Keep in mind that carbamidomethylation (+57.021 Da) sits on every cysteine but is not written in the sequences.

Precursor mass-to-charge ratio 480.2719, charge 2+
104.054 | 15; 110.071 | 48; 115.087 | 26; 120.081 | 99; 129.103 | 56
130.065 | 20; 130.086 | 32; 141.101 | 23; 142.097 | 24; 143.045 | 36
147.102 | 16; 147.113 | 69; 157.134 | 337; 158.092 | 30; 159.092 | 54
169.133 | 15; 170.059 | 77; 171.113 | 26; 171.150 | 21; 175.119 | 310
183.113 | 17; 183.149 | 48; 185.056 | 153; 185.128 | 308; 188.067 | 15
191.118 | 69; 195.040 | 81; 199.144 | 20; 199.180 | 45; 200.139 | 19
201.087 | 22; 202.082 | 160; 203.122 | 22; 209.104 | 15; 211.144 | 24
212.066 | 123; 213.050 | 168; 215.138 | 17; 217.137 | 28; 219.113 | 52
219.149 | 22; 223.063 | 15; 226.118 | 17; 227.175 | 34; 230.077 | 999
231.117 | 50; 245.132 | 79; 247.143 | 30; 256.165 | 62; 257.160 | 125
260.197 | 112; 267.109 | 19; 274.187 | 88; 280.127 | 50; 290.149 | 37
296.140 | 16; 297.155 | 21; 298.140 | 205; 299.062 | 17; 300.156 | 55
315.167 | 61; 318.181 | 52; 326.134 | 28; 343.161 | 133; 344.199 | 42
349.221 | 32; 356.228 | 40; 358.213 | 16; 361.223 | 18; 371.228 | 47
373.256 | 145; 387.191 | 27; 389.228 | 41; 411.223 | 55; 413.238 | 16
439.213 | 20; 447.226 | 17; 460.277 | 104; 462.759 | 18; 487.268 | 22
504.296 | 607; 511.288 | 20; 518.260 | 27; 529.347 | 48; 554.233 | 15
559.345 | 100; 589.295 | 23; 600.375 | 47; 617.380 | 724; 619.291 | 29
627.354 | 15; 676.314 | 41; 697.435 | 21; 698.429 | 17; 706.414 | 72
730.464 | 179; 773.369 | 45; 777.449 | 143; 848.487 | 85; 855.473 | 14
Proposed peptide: DNILMVVR
Confidence: 99%
Mods: none; Molecular formula: C41H74N12O12S; Calculated mass: 958.5270 Da; Intensity explained: 54%; Bond coverage: 6 of 7; Protein match: Dynein-1-beta heavy chain, flagellar inner arm I1 complex (DHC10, Q9MBF8); Protein positions: 712-719
Fragment matches: 104.054 = imm M, 158.092 = y1-NH3, 171.150 = internal VV-CO, 175.119 = y1, 199.144 = internal VV, 199.180 = internal IL-CO, 202.082 = a2, 203.122 = internal MV-CO, 212.066 = b2-H2O, 213.050 = b2-NH3, 217.137 = internal LM-CO, 227.175 = internal IL, 230.077 = b2, 231.117 = internal MV, 245.132 = internal LM, 257.160 = y2-NH3, 274.187 = y2, 315.167 = a3, 326.134 = b3-NH3, 343.161 = b3, 344.199 = internal LMV, 356.228 = y3-NH3, 358.213 = internal ILM, 373.256 = y3, 487.268 = y4-NH3, 504.296 = y4, 617.380 = y5, 730.464 = y6

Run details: The sample originates from Chlamydomonas reinhardtii. The sample: strain: 21gr (CC-1690, mt+); genotype: wild type; material: cilia. The digest was prepared with trypsin. Fragmentation: HCD; instrument: Q Exactive HF.